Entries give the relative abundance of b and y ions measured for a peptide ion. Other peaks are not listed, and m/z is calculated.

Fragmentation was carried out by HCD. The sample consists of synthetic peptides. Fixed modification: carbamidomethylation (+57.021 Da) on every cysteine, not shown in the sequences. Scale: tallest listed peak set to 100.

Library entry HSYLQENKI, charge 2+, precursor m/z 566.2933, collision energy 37
132.10;6 [y1]
225.10;100 [b2]
260.20;29 [y2]
374.24;12 [y3]
388.16;55 [b3]
500.75;5 [b8++]
501.25;60 [b4]
503.28;7 [y4]
629.30;36 [b5]
631.34;4 [y5]
744.43;4 [y6]
758.35;28 [b6]
872.39;15 [b7]
907.49;6 [y7]
994.52;9 [y8]

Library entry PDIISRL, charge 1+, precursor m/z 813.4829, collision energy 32
213.09;15 [b2]
288.20;1 [y2]
326.17;35 [b3]
375.24;2 [y3]
439.26;9 [b4]
488.32;19 [y4]
526.29;3 [b5]
601.40;100 [y5]
682.39;13 [b6]
716.43;3 [y6]

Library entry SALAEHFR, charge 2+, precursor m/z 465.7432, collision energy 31
159.08;27 [b2]
175.12;19 [y1]
272.16;18 [b3]
294.65;3 [y4++]
322.19;11 [y2]
330.17;20 [y5++]
343.20;2 [b4]
386.71;34 [y6++]
422.23;7 [y7++]
459.25;33 [y3]
588.29;40 [y4]
659.33;100 [y5]
772.41;48 [y6]
843.45;3 [y7]

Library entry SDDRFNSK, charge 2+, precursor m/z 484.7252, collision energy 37
147.11;82 [y1]
203.07;33 [b2]
234.14;100 [y2]
318.09;13 [b3]
326.18;21 [y5++]
348.19;7 [y3]
383.70;79 [y6++]
441.21;8 [y7++]
474.19;63 [b4]
495.26;13 [y4]
621.26;41 [b5]
651.36;10 [y5]
735.31;88 [b6]
766.38;20 [y6]
822.34;24 [b7]
881.41;16 [y7]

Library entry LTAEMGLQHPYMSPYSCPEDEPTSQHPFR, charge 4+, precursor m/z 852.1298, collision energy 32
175.12;14 [y1]
215.14;47 [b2]
278.65;4 [y4++]
286.18;4 [b3]
322.19;5 [y2]
386.20;4 [y6++]
415.22;14 [b4]
419.24;78 [y3]
436.72;2 [y7++]
480.56;4 [y12+++]
485.25;38 [y8++]
546.26;4 [b5]
549.77;7 [y9++]
556.30;29 [y4]
603.28;2 [b6]
607.28;6 [y10++]
617.27;2 [y15+++]
621.30;2 [b11++]
649.62;3 [y16+++]
671.80;6 [y11++]
684.36;8 [y5]
716.36;2 [b7]
720.33;81 [y12++]
730.34;2 [b13++]
771.39;12 [y6]
800.35;17 [y13++]
843.86;12 [y14++]
860.40;2 [b15++]
872.44;12 [y7]
897.38;1 [y22+++]
925.39;2 [y15++]
954.09;3 [y24+++]
969.49;100 [y8]
973.92;16 [y16++]
981.48;5 [b9]
997.77;3 [y25+++]
1017.44;5 [y17++]
1032.45;2 [b18++]
1040.78;1 [y26+++]
1064.46;6 [y27+++]
1082.96;3 [y18++]
1098.14;1 [y28+++]
1098.53;25 [y9]
1164.49;2 [y19++]
1213.56;35 [y10]
1241.60;4 [b11]
1281.54;3 [y21++]
1342.60;9 [y11]
1372.64;3 [b12]
1439.66;54 [y12]
1459.67;4 [b13]
1599.69;5 [y13]
1686.72;5 [y14]
1946.83;2 [y16]